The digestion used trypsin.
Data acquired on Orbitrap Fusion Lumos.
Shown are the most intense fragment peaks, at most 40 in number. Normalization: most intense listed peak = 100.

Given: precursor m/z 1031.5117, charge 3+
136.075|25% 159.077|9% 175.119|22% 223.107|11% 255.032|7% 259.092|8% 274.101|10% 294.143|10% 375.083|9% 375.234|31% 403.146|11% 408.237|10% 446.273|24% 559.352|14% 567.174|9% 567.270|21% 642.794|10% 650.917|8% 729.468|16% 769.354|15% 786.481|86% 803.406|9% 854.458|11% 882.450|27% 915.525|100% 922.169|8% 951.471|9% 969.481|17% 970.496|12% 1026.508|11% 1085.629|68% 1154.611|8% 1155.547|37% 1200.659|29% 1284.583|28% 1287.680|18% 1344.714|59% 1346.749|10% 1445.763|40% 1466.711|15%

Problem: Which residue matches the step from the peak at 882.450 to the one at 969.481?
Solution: The separation is 87.031, consistent with serine (S) at residue mass 87.032.

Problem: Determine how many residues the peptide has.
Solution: The peptide has 31 residues.

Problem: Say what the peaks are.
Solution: y1 175.119; y3 375.234; y4 446.273; y5 559.352; y7 729.468; y8 786.481; y9 915.525; y11 1085.629; y12 1200.659; y13 1287.680; y14 1344.714; y15 1445.763; b6 567.270; b8 769.354; b9 882.450; b10 969.481; b11 1026.508; b12 1155.547; b13 1284.583; b13^2 642.794; b10-H2O 951.471; b15-H2O 1466.711; a9 854.458; int(TG) 159.077; int(EE) 259.092; int(SGE) 274.101; int(SGEE) 403.146; Imm-Y 136.075

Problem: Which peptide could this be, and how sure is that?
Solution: ALGGHMTTLSGEEISYTGSDGIEGGLLASIR
Assignment confidence: 0.99
Also possible: n/a